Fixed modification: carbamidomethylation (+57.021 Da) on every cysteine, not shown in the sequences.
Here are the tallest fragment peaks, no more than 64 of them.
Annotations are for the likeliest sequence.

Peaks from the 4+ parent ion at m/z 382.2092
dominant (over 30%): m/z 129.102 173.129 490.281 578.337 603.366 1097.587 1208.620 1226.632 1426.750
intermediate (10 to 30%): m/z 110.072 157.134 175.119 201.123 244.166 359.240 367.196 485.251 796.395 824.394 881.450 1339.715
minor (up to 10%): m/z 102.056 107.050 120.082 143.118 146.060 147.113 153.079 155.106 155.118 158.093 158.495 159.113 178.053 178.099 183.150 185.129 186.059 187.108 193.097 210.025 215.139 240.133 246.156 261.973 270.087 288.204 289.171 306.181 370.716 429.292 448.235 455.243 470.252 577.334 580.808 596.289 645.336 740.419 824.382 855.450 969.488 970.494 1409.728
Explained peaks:
* 175.119 = y1
* 246.156 = y2
* 359.240 = y3
* 490.281 = y4
* 603.366 = y5
* 740.419 = y6
* 370.716 = y6++
* 855.450 = y7
* 969.488 = y8
* 485.251 = y8++
* 1097.587 = y9
* 1226.632 = y10
* 1339.715 = y11
* 1426.750 = y12
* 187.108 = b2
* 158.093 = y1-NH3
* 1208.620 = y10-H2O
* 1409.728 = y12-NH3
* 159.113 = a2
* 157.134 = internal LA-CO
* 173.129 = internal SL-CO
* 185.129 = internal LA
* 201.123 = internal SL
* 102.056 = immonium E
* 110.072 = immonium H
* 970.494 = y8 isotope
Best candidate: VSLEKNDHLMLAR
Probability: 99%
Monoisotopic mass: 1524.8082 Da; Precursor mass error: -0.4 ppm; Intensity explained: 69%; Bond coverage: 12 of 12; Protein match: Glucose-1-phosphate adenylyltransferase (glgC, P0A6V3)

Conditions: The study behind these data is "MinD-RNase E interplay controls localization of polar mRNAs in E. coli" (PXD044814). The sample is from Escherichia coli. The sample: strain: chi1488 (minicell-producing); material: minicells (cell poles); extract: anti-GFP pull-down of MS2-GFP-bound RNA, on-bead tryptic digest. Digestion protease: trypsin. Analysis was carried out on Q Exactive Plus. The software merged each recognised isotope cluster into one peak at charge 1.